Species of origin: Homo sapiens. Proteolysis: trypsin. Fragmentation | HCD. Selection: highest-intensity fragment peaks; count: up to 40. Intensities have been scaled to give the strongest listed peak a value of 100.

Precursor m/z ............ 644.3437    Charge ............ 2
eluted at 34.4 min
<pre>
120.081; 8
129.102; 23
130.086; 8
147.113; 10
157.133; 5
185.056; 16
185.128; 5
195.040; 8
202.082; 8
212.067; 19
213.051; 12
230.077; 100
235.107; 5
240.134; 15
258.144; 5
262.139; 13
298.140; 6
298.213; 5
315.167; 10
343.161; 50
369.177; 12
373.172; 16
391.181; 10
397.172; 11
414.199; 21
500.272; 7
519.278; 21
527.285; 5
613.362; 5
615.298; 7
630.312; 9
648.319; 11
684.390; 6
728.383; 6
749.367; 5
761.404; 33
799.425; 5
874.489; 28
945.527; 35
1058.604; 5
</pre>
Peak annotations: 147.11 y1 +K, 262.14 y2 +D, 391.18 y3 +Q(+0.98), 519.28 y4 +K, 648.32 y5 +E, 761.40 y6 +L, 874.49 y7 +I, 945.53 y8 +A, 1058.60 y9 +L, 230.08 b2 +DN, 343.16 b3 +L, 414.20 b4 +A, 527.29 b5 +I, 129.10 y1-H2O, 130.09 y1-NH3, 373.17 y3-H2O, 630.31 y5-H2O, 212.07 b2-H2O, 213.05 b2-NH3, 397.17 b4-NH3, 202.08 a2, 315.17 a3, 157.13 int LA-CO, 185.13 int LA, 240.13 int EK-H2O, 258.14 int EK, 298.21 int LAI, 500.27 int LEKQ(+0.98)
Top hit: DNLAILEKQ(+0.98)DK
Chance of being right: 0.99
Modifications: deamidation on Q9 | Theoretical neutral mass: 1286.6718 Da | Error: +0.8 ppm | Source protein: Calcium-binding protein 39-like (CAB39L, Q9H9S4) | Protein positions: 23-33 | Observed mass: 1286.673 Da | Residues the ladder does not order: D1-N2